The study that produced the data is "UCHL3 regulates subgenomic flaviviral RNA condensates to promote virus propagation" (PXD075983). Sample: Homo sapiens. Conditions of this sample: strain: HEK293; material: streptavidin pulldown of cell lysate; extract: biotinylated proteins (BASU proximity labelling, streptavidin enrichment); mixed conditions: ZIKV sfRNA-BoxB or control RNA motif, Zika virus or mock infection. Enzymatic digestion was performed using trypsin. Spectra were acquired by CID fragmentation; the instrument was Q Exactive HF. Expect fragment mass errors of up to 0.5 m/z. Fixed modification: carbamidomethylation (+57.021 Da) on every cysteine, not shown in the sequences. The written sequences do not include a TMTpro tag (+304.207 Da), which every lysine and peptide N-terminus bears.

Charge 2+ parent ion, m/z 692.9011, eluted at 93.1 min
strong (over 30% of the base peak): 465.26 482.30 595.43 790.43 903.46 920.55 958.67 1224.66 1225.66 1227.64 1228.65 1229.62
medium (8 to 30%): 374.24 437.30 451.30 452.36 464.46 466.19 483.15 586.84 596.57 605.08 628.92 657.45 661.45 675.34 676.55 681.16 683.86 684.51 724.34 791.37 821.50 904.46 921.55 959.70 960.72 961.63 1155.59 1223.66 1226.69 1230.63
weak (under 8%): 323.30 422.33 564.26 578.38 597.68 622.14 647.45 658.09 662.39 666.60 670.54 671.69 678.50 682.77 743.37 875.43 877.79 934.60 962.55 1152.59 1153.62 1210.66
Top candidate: CPVEIPPIR
How sure: 99%
Also possible: none
Matched intensity: 47%; Bonds covered: 5 of 8; Taxon: Homo sapiens; Order not fixed by the main ion series: P2-V3, P6-I8
Explained peaks:
437.30	a1
465.26	b1
466.19	b1 iso1
482.30	y4
483.15	y4 iso1
578.38	y5-NH3
595.43	y5
596.57	y5 iso1
661.45	b3
662.39	b3 iso1
683.86	precursor-H2O^2
724.34	y6
790.43	b4
791.37	b4 iso1
875.43	a5
903.46	b5
904.46	b5 iso1
920.55	y8
921.55	y8 iso1
1210.66	b8